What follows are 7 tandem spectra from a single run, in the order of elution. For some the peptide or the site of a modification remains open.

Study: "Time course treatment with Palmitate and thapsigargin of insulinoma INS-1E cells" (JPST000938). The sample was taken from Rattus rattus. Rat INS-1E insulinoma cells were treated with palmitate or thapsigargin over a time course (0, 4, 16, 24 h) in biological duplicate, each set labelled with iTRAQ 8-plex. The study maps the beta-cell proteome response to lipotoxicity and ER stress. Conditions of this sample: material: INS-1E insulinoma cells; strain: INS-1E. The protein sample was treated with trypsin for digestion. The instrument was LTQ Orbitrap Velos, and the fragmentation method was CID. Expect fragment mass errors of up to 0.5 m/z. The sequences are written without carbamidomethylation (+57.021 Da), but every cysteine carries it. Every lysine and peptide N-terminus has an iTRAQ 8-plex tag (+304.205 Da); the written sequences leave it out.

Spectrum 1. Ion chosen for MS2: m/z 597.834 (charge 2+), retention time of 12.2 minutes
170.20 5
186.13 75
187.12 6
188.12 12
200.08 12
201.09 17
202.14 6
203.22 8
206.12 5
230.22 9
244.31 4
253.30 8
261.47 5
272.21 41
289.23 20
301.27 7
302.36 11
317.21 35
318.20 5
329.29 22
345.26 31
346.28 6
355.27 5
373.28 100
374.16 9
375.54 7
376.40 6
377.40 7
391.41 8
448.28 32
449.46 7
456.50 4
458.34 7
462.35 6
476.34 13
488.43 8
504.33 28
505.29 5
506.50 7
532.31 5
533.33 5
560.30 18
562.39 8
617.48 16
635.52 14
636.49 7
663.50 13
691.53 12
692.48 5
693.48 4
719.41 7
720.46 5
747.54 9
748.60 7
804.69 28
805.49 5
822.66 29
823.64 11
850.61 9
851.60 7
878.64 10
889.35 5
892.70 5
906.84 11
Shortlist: unknown
Neutral mass: 1193.653 Da

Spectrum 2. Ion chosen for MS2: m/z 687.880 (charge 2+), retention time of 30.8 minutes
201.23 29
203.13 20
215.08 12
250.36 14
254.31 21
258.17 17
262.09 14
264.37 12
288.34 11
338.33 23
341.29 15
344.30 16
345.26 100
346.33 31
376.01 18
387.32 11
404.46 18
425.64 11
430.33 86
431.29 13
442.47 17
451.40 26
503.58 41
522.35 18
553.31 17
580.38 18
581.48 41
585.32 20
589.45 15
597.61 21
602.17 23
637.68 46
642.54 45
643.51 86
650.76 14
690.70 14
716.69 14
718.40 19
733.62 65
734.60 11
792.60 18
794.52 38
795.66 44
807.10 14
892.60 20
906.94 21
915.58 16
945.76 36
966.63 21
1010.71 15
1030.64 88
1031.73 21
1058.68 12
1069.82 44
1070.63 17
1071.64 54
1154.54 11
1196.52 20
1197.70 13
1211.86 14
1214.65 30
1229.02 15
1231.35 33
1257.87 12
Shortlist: no confident match
Neutral mass: 1373.745 Da

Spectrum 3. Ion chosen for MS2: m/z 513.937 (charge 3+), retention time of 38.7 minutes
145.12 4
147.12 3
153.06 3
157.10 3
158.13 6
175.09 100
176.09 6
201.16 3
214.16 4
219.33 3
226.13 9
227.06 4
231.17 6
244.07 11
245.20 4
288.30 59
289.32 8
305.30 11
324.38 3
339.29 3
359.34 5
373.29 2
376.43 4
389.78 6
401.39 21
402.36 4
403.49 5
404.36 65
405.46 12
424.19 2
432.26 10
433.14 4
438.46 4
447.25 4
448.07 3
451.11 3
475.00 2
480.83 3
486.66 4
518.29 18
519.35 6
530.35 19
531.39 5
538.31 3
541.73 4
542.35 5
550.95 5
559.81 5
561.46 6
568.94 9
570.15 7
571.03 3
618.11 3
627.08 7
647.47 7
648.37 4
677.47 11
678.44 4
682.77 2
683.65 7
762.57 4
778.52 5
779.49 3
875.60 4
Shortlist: {"VNEDTM(ox)ELIR": 0.99}
Calculated mass: 1538.7917 Da; Cleavages seen: 9 of 9; Neutral mass: 1538.789 Da
What each peak is: 175.09 y1 | 404.36 b1 | 288.30 y2 | 401.39 y3 | 530.35 y4 | 518.29 b2 | 405.46 b1 M+1 | 677.47 y5 | 432.26 b5 2+ | 568.94 y9 2+ | 647.47 b3 | 519.35 b2 M+1 | 389.78 y6 2+ | 778.52 y6 | 531.39 y4 M+1 | 762.57 b4 | 402.36 y3 M+1 | 376.43 a1 | 678.44 y5 M+1 | 339.29 y5 2+

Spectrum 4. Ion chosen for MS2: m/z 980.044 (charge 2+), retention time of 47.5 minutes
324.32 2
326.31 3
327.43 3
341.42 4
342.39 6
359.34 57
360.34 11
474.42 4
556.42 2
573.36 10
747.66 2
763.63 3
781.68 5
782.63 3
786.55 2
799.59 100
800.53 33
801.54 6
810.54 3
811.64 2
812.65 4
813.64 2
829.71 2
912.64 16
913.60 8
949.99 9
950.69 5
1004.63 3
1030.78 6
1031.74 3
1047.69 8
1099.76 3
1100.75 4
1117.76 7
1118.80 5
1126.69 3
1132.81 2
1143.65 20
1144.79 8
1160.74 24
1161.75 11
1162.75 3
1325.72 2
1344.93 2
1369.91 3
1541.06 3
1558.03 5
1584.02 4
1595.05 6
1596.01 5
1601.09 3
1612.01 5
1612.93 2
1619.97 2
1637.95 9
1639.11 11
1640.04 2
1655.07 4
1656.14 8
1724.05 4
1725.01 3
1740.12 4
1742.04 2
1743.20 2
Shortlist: none found
Neutral mass: 1958.073 Da

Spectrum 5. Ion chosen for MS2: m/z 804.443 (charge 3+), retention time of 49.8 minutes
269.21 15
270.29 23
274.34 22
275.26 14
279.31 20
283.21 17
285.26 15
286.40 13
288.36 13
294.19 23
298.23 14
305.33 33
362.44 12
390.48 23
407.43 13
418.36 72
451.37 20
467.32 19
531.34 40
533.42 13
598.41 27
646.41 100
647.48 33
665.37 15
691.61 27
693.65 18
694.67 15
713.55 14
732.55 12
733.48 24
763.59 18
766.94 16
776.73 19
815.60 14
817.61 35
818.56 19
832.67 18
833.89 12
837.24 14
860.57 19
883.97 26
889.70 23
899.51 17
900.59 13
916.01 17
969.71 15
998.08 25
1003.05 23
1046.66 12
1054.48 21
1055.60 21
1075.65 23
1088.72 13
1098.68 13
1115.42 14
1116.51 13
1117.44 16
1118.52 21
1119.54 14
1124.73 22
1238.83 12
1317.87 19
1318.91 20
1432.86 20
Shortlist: none found
Neutral mass: 2410.307 Da

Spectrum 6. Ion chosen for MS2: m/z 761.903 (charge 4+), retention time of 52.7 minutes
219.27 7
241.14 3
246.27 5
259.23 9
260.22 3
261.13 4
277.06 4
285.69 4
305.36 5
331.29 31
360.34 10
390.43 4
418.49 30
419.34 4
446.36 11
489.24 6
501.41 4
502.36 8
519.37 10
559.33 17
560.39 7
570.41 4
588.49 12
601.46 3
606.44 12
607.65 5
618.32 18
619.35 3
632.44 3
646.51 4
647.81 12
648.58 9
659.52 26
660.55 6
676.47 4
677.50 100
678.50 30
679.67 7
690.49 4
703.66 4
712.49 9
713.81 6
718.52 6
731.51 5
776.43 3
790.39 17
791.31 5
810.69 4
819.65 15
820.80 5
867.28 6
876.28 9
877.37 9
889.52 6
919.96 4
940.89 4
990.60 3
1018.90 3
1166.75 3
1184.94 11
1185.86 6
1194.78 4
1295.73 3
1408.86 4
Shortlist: {"ITSAPDM(ox)EEILTESESKLDGVR": 0.99}
Calculated mass: 3043.5845 Da; Cleavages seen: 10 of 21; Neutral mass: 3043.583 Da
What each peak is: 677.50 b4 | 331.29 y3 | 418.49 b1 | 678.50 b4 M+1 | 659.52 b4-H2O | 559.33 y5 | 790.39 y18 3+ | 819.65 y12 2+ | 606.44 b3 | 588.49 b3-H2O | 647.81 y9 2+ or b9 2+ | 446.36 y4 | 1184.94 y18 2+ | 519.37 b2 | 712.49 y10 2+ | 876.28 y13 2+ or b13 2+ | 560.39 y5 M+1 | 889.52 b6 | 660.55 b4-H2O M+1 | 390.43 a1 | 419.34 b1 M+1 | 501.41 b2-H2O

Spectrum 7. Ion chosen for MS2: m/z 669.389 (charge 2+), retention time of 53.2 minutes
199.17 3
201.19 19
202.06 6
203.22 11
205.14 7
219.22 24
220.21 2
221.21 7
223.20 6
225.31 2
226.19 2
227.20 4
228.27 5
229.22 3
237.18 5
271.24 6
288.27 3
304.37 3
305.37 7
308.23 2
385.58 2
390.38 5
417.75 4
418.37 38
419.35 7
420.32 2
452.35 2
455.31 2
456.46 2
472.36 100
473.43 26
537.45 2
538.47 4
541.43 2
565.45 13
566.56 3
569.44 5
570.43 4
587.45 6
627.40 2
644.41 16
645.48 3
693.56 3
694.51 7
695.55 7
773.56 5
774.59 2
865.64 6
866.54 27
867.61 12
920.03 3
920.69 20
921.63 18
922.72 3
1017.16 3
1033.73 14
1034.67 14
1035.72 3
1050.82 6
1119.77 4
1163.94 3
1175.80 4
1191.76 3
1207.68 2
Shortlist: {"IM(ox)ELGSVLR": 0.50}
Neutral mass: 1336.763 Da
What each peak is: 418.37 b1 | 920.69 y8 | 644.41 y6 | 565.45 b2 | 694.51 b3 | 419.35 b1 M+1 | 1050.82 b7 | 271.24 y2-NH3 | 773.56 y7 | 390.38 a1 | 288.27 y2 | 645.48 y6 M+1 | 566.56 b2 M+1 | 1163.94 b8 | 627.40 y6-NH3 | 537.45 a2 | 774.59 y7 M+1